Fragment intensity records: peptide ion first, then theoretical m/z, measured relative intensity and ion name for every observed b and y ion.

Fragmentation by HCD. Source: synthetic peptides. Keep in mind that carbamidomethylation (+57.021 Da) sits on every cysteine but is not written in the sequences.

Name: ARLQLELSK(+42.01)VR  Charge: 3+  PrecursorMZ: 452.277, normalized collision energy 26
m/z 175.12: 70 y(1)
m/z 222.65: 20 y(3) 2+
m/z 228.15: 30 b(2)
m/z 235.15: 70 b(4) 2+
m/z 266.17: 120 y(4) 2+
m/z 274.19: 130 y(2)
m/z 291.69: 60 b(5) 2+
m/z 322.71: 130 y(5) 2+
m/z 341.23: 30 b(3)
m/z 356.21: 70 b(6) 2+
m/z 412.75: 10 b(7) 2+
m/z 444.29: 220 y(3)
m/z 456.27: 20 b(8) 2+
m/z 469.29: 530 b(4)
m/z 531.32: 1000 y(4)
m/z 582.37: 430 b(5)
m/z 644.41: 790 y(5)
m/z 711.41: 610 b(6)
m/z 773.45: 170 y(6)
m/z 824.50: 70 b(7)

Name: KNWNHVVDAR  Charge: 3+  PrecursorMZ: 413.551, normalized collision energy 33
m/z 175.12: 90 y(1)
m/z 181.10: 10 y(3) 2+
m/z 246.16: 1000 y(2)
m/z 340.67: 90 b(5) 2+
m/z 348.69: 50 y(6) 2+
m/z 361.18: 110 y(3)
m/z 405.71: 30 y(7) 2+
m/z 460.25: 300 y(4)
m/z 498.75: 20 y(8) 2+
m/z 543.27: 20 b(4)
m/z 555.78: 40 y(9) 2+
m/z 559.32: 200 y(5)
m/z 680.33: 110 b(5)
m/z 696.38: 80 y(6)
m/z 810.42: 60 y(7)

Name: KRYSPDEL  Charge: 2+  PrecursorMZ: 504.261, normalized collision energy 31
m/z 132.10: 400 y(1)
m/z 316.68: 80 b(5) 2+
m/z 374.19: 760 b(6) 2+
m/z 438.71: 760 b(7) 2+
m/z 473.22: 120 y(4)
m/z 535.30: 230 b(4)
m/z 747.38: 1000 b(6)
m/z 876.42: 660 b(7)

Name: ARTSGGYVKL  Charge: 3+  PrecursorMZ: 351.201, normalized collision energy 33
m/z 132.10: 120 y(1)
m/z 180.14: 20 y(3) 2+
m/z 228.15: 280 b(2)
m/z 260.20: 1000 y(2)
m/z 261.67: 90 y(4) 2+
m/z 329.19: 130 b(3)
m/z 359.27: 540 y(3)
m/z 416.23: 160 b(4)
m/z 473.25: 310 b(5)
m/z 522.33: 90 y(4)
m/z 530.27: 870 b(6)
m/z 579.35: 50 y(5)
m/z 636.37: 30 y(6)
m/z 693.33: 110 b(7)